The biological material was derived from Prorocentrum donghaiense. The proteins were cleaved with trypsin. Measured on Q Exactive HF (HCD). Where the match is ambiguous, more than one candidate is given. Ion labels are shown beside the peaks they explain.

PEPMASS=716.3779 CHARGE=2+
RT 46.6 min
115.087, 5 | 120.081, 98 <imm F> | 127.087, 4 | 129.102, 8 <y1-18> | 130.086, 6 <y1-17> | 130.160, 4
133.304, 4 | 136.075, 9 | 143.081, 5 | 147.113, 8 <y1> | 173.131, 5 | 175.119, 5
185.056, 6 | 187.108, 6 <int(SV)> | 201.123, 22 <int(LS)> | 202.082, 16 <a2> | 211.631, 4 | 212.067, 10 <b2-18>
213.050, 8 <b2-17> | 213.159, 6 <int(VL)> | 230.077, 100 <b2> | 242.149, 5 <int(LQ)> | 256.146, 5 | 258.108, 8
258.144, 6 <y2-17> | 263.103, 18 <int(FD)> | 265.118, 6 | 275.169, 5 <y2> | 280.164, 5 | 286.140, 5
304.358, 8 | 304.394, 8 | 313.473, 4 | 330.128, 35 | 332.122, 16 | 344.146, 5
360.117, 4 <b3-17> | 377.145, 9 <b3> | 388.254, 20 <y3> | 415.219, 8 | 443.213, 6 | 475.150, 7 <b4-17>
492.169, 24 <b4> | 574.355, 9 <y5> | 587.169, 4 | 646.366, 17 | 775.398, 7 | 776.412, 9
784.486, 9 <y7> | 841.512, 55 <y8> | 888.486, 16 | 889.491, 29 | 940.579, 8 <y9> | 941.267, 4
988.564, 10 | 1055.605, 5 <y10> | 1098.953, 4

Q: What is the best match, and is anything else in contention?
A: DNFDVGPLSVLQK
Reliability: 99%

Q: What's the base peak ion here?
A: At m/z 230.077: b2, corresponding to the first 2 residues (DN), charge 1+.

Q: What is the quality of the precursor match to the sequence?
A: From the calculated m/z, 716.3775, an error of +0.5 ppm follows.

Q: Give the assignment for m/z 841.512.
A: It is y8 at m/z 841.512: the last 8 residues (GPLSVLQK), charge 1+.